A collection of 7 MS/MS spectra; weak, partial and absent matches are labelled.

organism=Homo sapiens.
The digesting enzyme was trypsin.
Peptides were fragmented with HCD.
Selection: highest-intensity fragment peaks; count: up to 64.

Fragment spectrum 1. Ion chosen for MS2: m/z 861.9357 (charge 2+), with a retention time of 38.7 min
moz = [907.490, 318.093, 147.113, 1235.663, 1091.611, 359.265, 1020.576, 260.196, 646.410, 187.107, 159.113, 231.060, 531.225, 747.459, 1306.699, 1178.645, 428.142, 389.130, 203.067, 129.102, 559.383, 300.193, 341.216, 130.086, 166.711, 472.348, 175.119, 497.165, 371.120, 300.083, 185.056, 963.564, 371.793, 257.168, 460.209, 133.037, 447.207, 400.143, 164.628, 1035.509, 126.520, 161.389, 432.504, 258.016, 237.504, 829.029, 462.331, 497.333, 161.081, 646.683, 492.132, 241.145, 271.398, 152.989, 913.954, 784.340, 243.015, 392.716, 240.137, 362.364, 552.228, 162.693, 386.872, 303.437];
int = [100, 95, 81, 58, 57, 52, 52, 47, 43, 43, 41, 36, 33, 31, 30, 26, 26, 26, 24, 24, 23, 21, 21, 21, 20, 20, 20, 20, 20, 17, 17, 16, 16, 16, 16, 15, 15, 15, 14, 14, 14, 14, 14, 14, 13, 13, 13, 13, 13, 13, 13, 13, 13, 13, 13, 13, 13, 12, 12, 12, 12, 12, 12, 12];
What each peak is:
147.113  y1
260.196  y2
359.265  y3
472.348  y4
559.383  y5
646.410  y6
747.459  y7
907.490  y8
1020.576  y9
1091.611  y10
1178.645  y11
1235.663  y12
1306.699  y13
187.107  b2
129.102  y1-H2O
130.086  y1-NH3
159.113  a2
185.056  int(SN[Deamidated]-H2O)
203.067  int(SN[Deamidated])
231.060  int(N[Deamidated]D)
300.083  int(SN[Deamidated]D-H2O)
300.193  int(SIV)
318.093  int(SN[Deamidated]D)
389.130  int(SN[Deamidated]DA)
Best hit: VSN[Deamidated]DAGSALC[Carbamidomethyl]TSSIVIK
Reliability: 0.98

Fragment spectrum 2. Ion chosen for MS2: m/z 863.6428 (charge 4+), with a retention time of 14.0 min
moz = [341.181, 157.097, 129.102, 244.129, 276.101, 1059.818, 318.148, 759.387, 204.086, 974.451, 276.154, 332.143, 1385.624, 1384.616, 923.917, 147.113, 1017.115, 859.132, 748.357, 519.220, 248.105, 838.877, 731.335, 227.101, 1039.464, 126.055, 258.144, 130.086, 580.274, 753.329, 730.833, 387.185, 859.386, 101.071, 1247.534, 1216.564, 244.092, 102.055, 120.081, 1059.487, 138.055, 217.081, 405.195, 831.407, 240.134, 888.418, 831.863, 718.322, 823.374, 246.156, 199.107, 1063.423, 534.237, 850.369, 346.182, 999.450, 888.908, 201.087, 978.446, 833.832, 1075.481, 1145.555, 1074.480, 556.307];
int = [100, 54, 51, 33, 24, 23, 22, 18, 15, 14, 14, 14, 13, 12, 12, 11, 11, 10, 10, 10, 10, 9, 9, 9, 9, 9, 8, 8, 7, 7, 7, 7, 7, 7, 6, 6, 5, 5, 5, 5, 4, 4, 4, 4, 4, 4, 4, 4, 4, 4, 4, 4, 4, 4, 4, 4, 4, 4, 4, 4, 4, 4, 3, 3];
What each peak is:
147.113  y1
276.154  y2
405.195  y3
534.237  y4
759.387  y6
888.418  y7
1145.555  y9
730.833  y12 2+
838.877  y14 2+
923.917  y16 2+
974.451  y17 2+
1074.480  y19 2+
978.446  y26 3+
276.101  b2
519.220  b4
718.322  b6
831.407  b7
831.863  b15 2+
1059.487  b28 3+
129.102  y1-H2O
130.086  y1-NH3
258.144  y2-H2O
387.185  y3-H2O
999.450  y8-H2O
1385.624  y11-H2O
248.105  a2
859.132  p-H2O 4+
859.386  p-NH3 4+
101.071  Imm-Q
102.055  Imm-E
731.335  y12 2+ isotope
Best hit: [Carbamyl]-TMKDQALKDDDAETGLTDGEEKEEPKEEEK
Reliability: 0.99

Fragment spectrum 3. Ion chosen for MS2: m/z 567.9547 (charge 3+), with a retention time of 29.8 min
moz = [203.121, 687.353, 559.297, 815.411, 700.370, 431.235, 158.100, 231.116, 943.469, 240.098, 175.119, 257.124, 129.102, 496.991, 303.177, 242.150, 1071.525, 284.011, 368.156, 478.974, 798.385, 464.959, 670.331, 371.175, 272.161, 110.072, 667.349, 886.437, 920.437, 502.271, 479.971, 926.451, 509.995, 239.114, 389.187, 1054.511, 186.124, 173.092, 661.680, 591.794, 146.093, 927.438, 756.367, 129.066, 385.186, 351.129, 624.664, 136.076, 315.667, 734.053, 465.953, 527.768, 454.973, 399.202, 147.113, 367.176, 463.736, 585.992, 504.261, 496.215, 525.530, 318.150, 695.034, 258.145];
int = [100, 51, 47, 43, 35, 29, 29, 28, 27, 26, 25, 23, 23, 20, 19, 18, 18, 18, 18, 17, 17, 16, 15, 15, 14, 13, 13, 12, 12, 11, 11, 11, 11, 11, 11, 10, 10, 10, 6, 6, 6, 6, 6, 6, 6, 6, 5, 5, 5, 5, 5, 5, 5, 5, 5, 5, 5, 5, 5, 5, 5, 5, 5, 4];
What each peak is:
175.119  y1
303.177  y2
431.235  y3
559.297  y4
687.353  y5
815.411  y6
943.469  y7
1071.525  y8
231.116  b2
318.150  b3
389.187  b4
502.271  b5
886.437  b8
670.331  y5-NH3
798.385  y6-NH3
926.451  y7-NH3
371.175  b4-H2O
203.121  a2
242.150  int(LQ)
257.124  int(QQ)
258.145  int(VSA)
272.161  int(SAL)
385.186  int(QQQ)
Best hit: MVSALQQQQQQQQR via the M+1 peak
Reliability: 0.90

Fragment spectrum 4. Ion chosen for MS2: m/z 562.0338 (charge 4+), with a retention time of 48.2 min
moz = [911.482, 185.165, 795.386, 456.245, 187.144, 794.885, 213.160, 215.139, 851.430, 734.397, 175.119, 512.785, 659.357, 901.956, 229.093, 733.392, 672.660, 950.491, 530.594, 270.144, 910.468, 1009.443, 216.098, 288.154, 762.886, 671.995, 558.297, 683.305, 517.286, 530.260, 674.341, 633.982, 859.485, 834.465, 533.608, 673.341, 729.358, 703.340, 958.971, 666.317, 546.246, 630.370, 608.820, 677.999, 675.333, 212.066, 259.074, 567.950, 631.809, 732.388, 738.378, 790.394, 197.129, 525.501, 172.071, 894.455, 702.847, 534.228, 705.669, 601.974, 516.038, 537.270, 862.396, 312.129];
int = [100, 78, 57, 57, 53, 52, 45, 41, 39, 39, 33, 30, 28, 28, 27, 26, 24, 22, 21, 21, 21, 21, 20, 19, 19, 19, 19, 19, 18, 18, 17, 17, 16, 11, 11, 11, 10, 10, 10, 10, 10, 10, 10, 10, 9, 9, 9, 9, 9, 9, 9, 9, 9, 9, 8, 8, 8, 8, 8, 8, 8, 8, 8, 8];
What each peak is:
175.119  y1
546.246  y4
683.305  y5
608.820  y10 2+
673.341  y11 2+
794.885  y13 2+
530.260  y13 3+
851.430  y14 2+
567.950  y14 3+
901.956  y15 2+
958.971  y16 2+
215.139  b2
732.388  y6-CH4SO
762.886  y13-CH4SO 2+
197.129  b2-H2O
187.144  a2
530.594  y13 3+ isotope
795.386  y13 2+ isotope
Best hit: LTNNTLDQEGHIILHSM[Oxidation]HR
Reliability: 0.99

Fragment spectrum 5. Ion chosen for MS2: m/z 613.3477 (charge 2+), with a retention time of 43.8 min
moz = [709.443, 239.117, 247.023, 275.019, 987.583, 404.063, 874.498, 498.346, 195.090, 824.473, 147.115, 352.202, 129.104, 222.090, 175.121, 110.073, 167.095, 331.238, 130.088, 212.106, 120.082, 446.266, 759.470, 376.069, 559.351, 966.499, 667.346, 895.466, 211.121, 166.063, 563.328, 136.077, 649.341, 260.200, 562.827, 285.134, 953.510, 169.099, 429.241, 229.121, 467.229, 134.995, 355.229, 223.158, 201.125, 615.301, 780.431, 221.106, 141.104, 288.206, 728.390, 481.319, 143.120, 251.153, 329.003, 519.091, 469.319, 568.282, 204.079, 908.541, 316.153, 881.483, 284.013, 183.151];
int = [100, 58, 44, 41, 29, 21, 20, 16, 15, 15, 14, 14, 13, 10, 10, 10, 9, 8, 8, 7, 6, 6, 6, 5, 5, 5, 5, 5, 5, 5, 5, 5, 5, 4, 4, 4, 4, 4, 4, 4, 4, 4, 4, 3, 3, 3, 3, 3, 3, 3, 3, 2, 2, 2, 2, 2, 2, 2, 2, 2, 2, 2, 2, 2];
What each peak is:
147.115  y1
260.200  y2
331.238  y3
446.266  y4
559.351  y5
759.470  y7
874.498  y8
987.583  y9
562.827  y10 2+
239.117  b2
352.202  b3
467.229  b4
568.282  b5
667.346  b6
780.431  b7
895.466  b8
966.499  b9
129.104  y1-H2O
130.088  y1-NH3
429.241  y4-NH3
221.106  b2-H2O
649.341  b6-H2O
211.121  a2
316.153  int(DTV)
110.073  Imm-H
563.328  y10 2+ isotope
Best hit: THIDTVIN[Deamidated]ALK
Reliability: 0.99

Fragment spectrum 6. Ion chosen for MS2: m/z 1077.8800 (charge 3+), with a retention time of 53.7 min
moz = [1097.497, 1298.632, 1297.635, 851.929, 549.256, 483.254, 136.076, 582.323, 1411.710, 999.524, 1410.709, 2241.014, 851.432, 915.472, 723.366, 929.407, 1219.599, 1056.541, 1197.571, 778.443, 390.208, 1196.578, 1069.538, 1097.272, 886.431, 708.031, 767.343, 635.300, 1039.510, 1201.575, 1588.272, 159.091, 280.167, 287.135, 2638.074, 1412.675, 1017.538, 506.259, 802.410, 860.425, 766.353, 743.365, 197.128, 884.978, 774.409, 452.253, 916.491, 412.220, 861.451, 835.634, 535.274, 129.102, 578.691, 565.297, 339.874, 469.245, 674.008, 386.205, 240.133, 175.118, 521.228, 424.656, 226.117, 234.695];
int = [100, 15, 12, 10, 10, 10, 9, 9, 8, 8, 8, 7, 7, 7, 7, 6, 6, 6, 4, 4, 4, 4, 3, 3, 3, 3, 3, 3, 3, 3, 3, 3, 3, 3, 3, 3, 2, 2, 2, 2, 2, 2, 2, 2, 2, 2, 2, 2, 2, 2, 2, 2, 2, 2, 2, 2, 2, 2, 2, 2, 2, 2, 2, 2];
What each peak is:
175.118  y1
390.208  y3
766.353  y6
929.407  y7
1097.497  y9
549.256  y9 2+
1196.578  y10
1297.635  y11
1410.709  y12
1056.541  y19-NH3 2+
915.472  b8-H2O
129.102  a1
197.128  int(PV)
287.135  int(TNA)
386.205  int(VTNA)
412.220  int(PVTN)
483.254  int(PVTNA)
136.076  Imm-Y
1197.571  y10 isotope
1298.632  y11 isotope
1411.710  y12 isotope
Best hit: [Carbamyl]-LKETAEAFLGHPVTNAVITVPAYFNDSQR
Reliability: 0.60
Not ruled out: M[Oxidation]KEIAEAYLGKTVTNAVVTVPAYFNDSQR 0.30
The evidence is split between these peptides.

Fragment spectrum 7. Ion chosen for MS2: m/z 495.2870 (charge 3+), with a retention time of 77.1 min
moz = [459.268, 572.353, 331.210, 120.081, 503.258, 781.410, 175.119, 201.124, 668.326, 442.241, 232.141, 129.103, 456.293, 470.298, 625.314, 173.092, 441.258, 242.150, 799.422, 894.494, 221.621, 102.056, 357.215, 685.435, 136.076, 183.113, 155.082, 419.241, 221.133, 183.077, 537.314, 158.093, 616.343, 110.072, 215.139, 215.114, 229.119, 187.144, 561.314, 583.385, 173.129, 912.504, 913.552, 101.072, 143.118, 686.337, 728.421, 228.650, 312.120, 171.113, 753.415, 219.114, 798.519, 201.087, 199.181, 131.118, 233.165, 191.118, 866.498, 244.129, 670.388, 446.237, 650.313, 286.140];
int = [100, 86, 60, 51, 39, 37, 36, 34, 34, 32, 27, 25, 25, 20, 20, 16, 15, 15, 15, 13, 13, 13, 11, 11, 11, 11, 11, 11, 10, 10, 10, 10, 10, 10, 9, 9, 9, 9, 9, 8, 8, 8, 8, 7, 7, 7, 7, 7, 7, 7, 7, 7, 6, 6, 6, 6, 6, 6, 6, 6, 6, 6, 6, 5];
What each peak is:
175.119  y1
232.141  y2
331.210  y3
459.268  y4
572.353  y5
685.435  y6
798.519  y7
913.552  y8
201.087  b2
686.337  b6
799.422  b7
912.504  b8
158.093  y1-NH3
215.114  y2-NH3
441.258  y4-H2O
442.241  y4-NH3
183.077  b2-H2O
312.120  b3-H2O
668.326  b6-H2O
781.410  b7-H2O
894.494  b8-H2O
102.056  a1
173.092  a2
201.124  int(DL-CO)
229.119  int(DL)
242.150  int(LQ)
244.129  int(KD)
357.215  int(LKD)
470.298  int(LKDL)
101.072  Imm-Q
Best hit: EAELKDLLLQVGR
Reliability: 0.99